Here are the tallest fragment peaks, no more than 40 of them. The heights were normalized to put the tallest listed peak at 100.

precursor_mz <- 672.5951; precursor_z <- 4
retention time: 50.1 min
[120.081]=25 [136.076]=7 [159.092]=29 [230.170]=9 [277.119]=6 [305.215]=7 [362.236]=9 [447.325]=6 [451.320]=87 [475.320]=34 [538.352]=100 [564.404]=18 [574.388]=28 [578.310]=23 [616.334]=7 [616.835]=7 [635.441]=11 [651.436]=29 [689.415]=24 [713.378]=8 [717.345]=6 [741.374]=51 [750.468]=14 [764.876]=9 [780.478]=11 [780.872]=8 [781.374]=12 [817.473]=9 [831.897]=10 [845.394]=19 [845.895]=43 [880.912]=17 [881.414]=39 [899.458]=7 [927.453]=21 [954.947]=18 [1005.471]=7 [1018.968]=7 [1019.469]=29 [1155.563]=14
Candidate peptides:
#1 [TMTpro]-GIVDQSQQAYQEAFEISK[TMTpro] plus a potassium ion in place of a proton (+37.956 Da), site not determined (0.90)
Source protein: 14-3-3 protein zeta/delta (Ywhaz, P63101); Residues: 140-157
Fragment annotation:
- y2, 538.352
- y1, 451.320
- b2, 475.320
- y3, 651.436
- b3, 574.388
- immonium F, 120.081
- b4, 689.415
- y4, 780.478
- b1, 362.236
- b5, 817.473
- immonium Y, 136.076
- tag ion, 305.215
- FE internal, 277.119
- a2, 447.325

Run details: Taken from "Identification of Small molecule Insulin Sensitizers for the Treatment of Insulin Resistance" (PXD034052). The sample material stems from Mus musculus. The sample: multiplex: pooled TMTpro-16plex channels of mixed experimental conditions. Proteins were cut into peptides with trypsin. Acquisition: HCD on Orbitrap Eclipse.